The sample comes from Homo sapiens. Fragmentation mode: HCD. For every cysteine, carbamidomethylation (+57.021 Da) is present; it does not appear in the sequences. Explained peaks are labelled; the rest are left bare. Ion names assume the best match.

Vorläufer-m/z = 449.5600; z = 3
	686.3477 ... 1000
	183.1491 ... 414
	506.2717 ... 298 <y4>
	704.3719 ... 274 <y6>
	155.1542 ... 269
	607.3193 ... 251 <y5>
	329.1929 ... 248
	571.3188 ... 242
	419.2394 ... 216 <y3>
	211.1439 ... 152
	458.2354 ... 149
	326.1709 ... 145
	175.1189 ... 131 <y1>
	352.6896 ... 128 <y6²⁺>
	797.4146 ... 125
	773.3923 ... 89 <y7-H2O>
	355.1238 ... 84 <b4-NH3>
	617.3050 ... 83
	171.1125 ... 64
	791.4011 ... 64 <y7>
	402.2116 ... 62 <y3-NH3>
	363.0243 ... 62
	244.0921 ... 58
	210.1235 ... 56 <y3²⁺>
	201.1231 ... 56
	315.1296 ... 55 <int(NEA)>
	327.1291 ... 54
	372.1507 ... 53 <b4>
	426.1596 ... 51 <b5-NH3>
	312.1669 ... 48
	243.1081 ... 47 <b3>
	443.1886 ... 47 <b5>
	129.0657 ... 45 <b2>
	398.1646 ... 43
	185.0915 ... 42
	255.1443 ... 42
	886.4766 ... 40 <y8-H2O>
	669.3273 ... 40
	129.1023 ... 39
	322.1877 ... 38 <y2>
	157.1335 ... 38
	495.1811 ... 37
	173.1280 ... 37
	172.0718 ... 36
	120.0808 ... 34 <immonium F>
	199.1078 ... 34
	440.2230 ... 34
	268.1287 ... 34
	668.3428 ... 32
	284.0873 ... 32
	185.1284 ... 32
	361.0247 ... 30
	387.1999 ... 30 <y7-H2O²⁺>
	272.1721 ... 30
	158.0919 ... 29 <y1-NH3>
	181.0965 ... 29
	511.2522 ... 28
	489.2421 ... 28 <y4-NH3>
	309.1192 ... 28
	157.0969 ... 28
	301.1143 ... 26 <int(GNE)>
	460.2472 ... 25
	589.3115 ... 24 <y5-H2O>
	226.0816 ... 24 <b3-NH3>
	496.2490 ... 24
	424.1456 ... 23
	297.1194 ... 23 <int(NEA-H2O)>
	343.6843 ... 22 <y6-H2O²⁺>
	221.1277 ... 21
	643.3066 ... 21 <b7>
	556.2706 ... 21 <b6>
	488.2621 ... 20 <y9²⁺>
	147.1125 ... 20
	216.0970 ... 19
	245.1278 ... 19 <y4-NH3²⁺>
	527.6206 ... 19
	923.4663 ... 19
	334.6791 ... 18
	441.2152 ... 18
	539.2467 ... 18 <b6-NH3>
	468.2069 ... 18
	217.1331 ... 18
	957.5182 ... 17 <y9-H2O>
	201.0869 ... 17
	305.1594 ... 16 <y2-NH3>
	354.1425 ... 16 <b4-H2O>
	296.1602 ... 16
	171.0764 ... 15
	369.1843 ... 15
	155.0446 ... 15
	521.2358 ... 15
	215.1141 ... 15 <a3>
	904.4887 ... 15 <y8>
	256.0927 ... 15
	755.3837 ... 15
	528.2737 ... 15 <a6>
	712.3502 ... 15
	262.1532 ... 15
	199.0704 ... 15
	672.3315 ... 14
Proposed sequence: AGNEALSPTSPFR (prob. 99%)
Theoretical neutral mass: 1345.6626 Da; Error: -3.3 ppm; Share of listed intensity explained: 36%; Observed mass: 1345.658 Da